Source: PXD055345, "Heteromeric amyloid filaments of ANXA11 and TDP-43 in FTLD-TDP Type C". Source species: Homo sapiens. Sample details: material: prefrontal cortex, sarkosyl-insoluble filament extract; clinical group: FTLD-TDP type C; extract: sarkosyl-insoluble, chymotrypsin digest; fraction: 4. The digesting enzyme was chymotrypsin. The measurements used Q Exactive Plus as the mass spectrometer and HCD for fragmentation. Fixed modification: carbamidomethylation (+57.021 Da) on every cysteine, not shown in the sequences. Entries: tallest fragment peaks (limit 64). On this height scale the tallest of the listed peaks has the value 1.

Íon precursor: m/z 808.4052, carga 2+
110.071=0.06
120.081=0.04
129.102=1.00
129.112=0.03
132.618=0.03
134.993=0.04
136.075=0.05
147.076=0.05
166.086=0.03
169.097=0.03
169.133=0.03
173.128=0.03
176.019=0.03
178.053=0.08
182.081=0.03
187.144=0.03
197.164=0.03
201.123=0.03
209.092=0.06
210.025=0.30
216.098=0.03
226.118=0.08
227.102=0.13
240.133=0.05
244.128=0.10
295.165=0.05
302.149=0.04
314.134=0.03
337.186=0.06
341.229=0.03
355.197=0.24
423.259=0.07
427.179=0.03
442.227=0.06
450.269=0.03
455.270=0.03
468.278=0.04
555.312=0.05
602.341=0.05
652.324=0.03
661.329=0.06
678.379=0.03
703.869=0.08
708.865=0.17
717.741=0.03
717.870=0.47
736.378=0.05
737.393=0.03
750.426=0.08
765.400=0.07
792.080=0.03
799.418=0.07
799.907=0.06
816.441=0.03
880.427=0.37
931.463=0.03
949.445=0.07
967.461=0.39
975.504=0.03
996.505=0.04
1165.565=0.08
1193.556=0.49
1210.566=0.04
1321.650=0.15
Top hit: IARNFYDSPEKIY
Posterior probability: 0.99
Molecular formula: C75H110N18O22
Error: -5.2 ppm
Matched intensity: 54%
Bonds covered: 9 of 12
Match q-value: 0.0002
Organism: Homo sapiens
Neutral mass: 1614.796 Da
Residues whose order the peaks leave open: I1-R3, P9-E10
Interpreted peaks: 182.081: y1, 295.165: y2, 423.259: y3, 341.229: b3, 455.270: b4, 602.341: b5, 765.400: b6, 880.427: b7, 967.461: b8, 1193.556: b10, 1321.650: b11, 661.329: b11 2+, 717.870: b12 2+, 949.445: b8-H2O, 652.324: b11-H2O 2+, 708.865: b12-H2O 2+, 1165.565: a10, 209.092: int. PE-H2O, 227.102: int. PE, 314.134: int. SPE, 337.186: int. PEK-H2O, 355.197: int. PEK, 442.227: int. SPEK, 468.278: int. PEKI, 120.081: imm(F), 129.112: imm(R), 136.075: imm(Y)